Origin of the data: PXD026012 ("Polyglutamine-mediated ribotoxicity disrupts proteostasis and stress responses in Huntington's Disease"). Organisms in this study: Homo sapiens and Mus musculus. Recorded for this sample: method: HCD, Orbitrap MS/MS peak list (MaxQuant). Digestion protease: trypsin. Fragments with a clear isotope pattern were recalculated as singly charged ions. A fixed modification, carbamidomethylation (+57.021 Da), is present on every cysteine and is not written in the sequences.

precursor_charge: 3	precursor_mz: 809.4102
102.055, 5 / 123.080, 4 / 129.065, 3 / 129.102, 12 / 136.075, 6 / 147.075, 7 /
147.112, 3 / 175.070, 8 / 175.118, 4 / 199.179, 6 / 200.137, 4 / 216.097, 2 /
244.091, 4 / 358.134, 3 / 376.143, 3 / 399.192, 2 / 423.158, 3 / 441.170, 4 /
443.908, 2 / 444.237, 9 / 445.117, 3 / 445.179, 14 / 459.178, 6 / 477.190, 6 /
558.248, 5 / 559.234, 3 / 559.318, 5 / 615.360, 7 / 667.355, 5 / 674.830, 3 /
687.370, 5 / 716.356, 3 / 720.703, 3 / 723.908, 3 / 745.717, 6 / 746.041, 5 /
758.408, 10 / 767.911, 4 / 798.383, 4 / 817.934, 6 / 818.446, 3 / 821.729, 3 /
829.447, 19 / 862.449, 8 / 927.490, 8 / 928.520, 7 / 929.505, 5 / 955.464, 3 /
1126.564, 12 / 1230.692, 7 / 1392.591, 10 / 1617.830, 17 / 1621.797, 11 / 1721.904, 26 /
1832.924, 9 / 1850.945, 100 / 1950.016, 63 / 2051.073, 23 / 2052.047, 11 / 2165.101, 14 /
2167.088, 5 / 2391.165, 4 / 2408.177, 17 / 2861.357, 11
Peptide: SSSNTVESTSLYNKVAAQGEVVR - 99%
Modified residues: none | Chemical formula: C101H168N30O39 | Error: +0.1 ppm | Protein: Bifunctional glutamate/proline--tRNA ligase (Eprs1, Q8CGC7) | Position in protein: 816-838 | Protein's organism: Mus musculus
Fragment matches: y1+ +R at 175.118; y5+ at 559.318; y6+ +Q at 687.370; y7+ +A at 758.408; y8+ +A at 829.447; y9+ +V at 928.520; y12++ +YNK at 667.355; y13++ +L at 723.908; y15++ +TS at 817.934; y16+ +S at 1721.904; y17+ +E at 1850.945; y18+ +V at 1950.016; y19+ +T at 2051.073; y20+ +N at 2165.101; b2+ +SS at 175.070; b4+ +SN at 376.143; b5+ +T at 477.190; b22++ at 1126.564; y15-NH3+ at 1617.830; y17-H2O+ at 1832.924; b3-H2O+ at 244.091; b4-H2O+ at 358.134; b5-H2O+ at 459.178; b6-H2O+ at 558.248; b6-NH3+ at 559.234; a2+ at 147.075; internal-NT at 216.097; immonium E at 102.055; immonium Y at 136.075